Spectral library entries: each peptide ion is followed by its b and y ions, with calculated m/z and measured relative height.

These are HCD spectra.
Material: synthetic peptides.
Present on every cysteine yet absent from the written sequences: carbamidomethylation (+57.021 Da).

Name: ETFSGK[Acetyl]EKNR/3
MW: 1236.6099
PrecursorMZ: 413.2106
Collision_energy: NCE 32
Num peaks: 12
175.119 5 y_1
289.162 6 y_2
358.706 14 y_5²⁺
387.217 41 y_6²⁺
417.257 12 y_3
430.733 100 y_7²⁺
504.267 23 y_8²⁺
546.299 25 y_4
554.791 2 y_9²⁺
716.405 4 y_5
773.426 11 y_6
860.458 9 y_7

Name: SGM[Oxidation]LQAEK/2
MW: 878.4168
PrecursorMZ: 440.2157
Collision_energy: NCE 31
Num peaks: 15
145.061 29 b_2
147.113 63 y_1
276.155 21 y_2
292.096 37 b_3
294.671 1 y_5²⁺
347.193 60 y_3
368.189 8 y_6²⁺
396.700 5 y_7²⁺
405.180 6 b_4
475.251 38 y_4
533.239 3 b_5
588.335 100 y_5
604.276 1 b_6
735.371 24 y_6
792.392 18 y_7

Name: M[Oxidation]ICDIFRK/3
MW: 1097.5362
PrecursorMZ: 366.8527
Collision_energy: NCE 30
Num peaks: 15
147.113 8 y_1
152.111 2 y_2²⁺
225.645 9 y_3²⁺
261.127 3 b_2
282.187 35 y_4²⁺
303.214 18 y_2
339.700 6 y_5²⁺
419.716 24 y_6²⁺
421.157 2 b_3
450.282 100 y_3
476.258 4 y_7²⁺
536.184 2 b_4
563.366 18 y_4
678.393 16 y_5
838.424 7 y_6

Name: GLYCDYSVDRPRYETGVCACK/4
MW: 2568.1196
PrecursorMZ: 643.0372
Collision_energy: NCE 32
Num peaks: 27
147.113 21 y_1
171.113 16 b_2
307.143 15 y_2
334.176 3 b_3
378.181 6 y_3
499.575 4 y_12³⁺
538.211 4 y_4
549.252 2 b_13³⁺
592.267 3 b_14³⁺
599.951 4 y_15³⁺
625.949 3 b_15³⁺
654.305 23 y_16³⁺
670.808 5 y_11²⁺
692.647 35 y_17³⁺
694.301 2 y_6
745.991 96 y_18³⁺
748.858 20 y_12²⁺
795.349 6 y_7
800.345 100 y_19³⁺
806.372 2 y_13²⁺
808.345 2 b_20³⁺
823.375 2 b_13²⁺
899.422 3 y_15²⁺
938.420 3 b_15²⁺
980.954 4 y_16²⁺
1038.467 6 y_17²⁺
1118.483 4 y_18²⁺

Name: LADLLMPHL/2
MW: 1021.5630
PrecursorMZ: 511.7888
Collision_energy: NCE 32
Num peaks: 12
132.102 6 y_1
185.128 30 b_2
269.161 38 y_2
300.155 41 b_3
366.214 100 y_3
413.239 8 b_4
497.254 19 y_4
610.338 17 y_5
723.422 11 y_6
838.449 24 y_7
891.476 2 b_8
909.486 14 y_8

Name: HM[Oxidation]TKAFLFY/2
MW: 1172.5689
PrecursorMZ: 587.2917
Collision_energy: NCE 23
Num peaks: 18
182.081 11 y_1
285.102 11 b_2
329.150 48 y_2
366.679 4 b_6²⁺
386.149 3 b_3
423.221 23 b_7²⁺
442.234 3 y_3
496.755 100 b_8²⁺
514.244 3 b_4
518.762 2 y_8²⁺
585.281 5 b_5
589.302 2 y_4
732.350 14 b_6
788.434 1 y_6
845.434 34 b_7
889.482 11 y_7
992.502 5 b_8
1036.517 15 y_8

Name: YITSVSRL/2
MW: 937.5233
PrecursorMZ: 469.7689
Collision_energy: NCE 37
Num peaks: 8
132.102 6 y_1
277.155 6 b_2
288.203 2 y_2
375.235 8 y_3
474.303 10 y_4
561.336 20 y_5
662.383 100 y_6
775.467 10 y_7

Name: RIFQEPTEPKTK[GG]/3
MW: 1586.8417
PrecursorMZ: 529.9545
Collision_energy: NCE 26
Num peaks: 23
261.156 2 y_1
270.192 5 b_2
273.163 9 b_4²⁺
294.179 16 y_4²⁺
337.685 11 b_5²⁺
362.203 5 y_2
386.211 3 b_6²⁺
417.261 14 b_3
436.735 8 b_7²⁺
457.751 46 y_7²⁺
490.298 3 y_3
501.256 3 b_8²⁺
522.272 1 y_8²⁺
545.319 34 b_4
587.351 85 y_4
674.362 100 b_5
716.394 15 y_5
771.415 1 b_6
817.441 16 y_6
872.462 13 b_7
914.494 26 y_7
1001.505 11 b_8
1043.537 1 y_8

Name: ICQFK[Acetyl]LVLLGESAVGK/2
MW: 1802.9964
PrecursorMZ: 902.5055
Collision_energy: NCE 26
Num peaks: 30
147.113 3 y_1
204.134 32 y_2
274.122 38 b_2
303.203 13 y_3
374.240 8 y_4
402.181 33 b_3
461.272 17 y_5
522.799 1 b_8²⁺
549.249 19 b_4
579.341 1 b_9²⁺
590.314 11 y_6
647.336 100 y_7
701.919 3 y_13²⁺
719.354 40 b_5
760.420 61 y_8
765.948 16 y_14²⁺
832.439 29 b_6
845.963 19 y_15²⁺
873.504 97 y_9
931.507 42 b_7
972.572 83 y_10
1044.591 31 b_8
1085.656 81 y_11
1157.675 18 b_9
1214.697 3 b_10
1255.762 48 y_12
1343.739 1 b_11
1402.830 43 y_13
1530.889 25 y_14
1600.877 3 b_14

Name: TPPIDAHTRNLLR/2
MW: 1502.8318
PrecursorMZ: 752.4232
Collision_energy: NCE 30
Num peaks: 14
175.119 32 y_1
199.108 8 b_2
296.160 2 b_3
455.272 3 y_7²⁺
490.791 100 y_8²⁺
515.330 4 y_4
524.271 6 b_5
548.305 4 y_9²⁺
595.309 2 b_6
653.373 22 y_11²⁺
701.899 19 y_12²⁺
980.575 5 y_8
1305.739 3 y_11
1329.727 9 b_12

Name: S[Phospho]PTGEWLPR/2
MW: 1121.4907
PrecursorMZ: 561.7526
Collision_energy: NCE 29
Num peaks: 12
175.119 9 y_1
265.058 20 b_2
272.172 67 y_2
366.106 4 b_3
385.256 29 y_3
478.253 12 y_8²⁺
552.170 2 b_5
571.335 77 y_4
700.378 26 y_5
757.399 100 y_6
858.447 19 y_7
955.500 3 y_8

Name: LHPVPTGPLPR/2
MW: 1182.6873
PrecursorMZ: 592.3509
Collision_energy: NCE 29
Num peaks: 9
251.150 65 b_2
348.203 2 b_3
369.219 7 y_7²⁺
447.271 2 b_4
467.279 2 y_9²⁺
535.809 5 y_10²⁺
737.430 19 y_7
836.499 2 y_8
933.552 100 y_9